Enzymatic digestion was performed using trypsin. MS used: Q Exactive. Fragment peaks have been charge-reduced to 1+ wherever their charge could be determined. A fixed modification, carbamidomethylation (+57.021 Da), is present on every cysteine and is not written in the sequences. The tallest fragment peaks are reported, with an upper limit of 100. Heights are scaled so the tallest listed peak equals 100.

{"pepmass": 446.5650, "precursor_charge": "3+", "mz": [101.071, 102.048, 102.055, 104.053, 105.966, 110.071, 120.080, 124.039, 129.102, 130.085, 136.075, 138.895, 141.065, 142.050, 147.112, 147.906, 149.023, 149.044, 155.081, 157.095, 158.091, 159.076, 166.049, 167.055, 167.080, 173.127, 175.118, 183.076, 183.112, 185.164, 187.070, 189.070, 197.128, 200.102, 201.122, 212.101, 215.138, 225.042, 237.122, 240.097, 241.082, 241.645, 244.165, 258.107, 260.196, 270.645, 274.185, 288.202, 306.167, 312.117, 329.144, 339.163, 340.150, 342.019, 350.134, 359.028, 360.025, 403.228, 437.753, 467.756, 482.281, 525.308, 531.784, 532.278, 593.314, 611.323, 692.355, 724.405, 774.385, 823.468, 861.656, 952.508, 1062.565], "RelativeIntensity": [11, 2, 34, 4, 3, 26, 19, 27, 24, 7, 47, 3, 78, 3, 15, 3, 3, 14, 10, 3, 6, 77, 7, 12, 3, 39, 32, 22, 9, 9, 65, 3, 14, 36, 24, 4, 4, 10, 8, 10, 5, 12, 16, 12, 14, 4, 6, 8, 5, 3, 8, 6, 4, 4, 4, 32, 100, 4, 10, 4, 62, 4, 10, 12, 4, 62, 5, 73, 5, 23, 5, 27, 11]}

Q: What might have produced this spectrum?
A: GEAQEVLEGHLR, 0.99

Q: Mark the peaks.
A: a2 at 159.076; y6 at 724.405; b2 at 187.070; y4 at 482.281; y5 at 611.323; AQ internal at 200.102; Imm-E at 102.055; y1 at 175.118; y8 at 952.508; Imm-H at 110.071; y7 at 823.468; b3 at 258.107; y9-NH3^2 at 532.278; y4^2 at 241.645; Imm-Q at 101.071; y9-H2O at 1062.565; b3-H2O at 240.097; y9-H2O^2 at 531.784; EAQ internal at 329.144; y2 at 288.202; y1-NH3 at 158.091; y5^2 at 306.167; y8-H2O^2 at 467.756; y5-H2O at 593.314

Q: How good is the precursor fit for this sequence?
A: The theoretical m/z is 446.5651, which gives an error of -0.3 ppm.

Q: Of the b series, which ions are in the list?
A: b2 and b3.

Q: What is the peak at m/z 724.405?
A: For m/z 724.405, the assignment is y6: the last 6 residues (LEGHLR), charge 1+.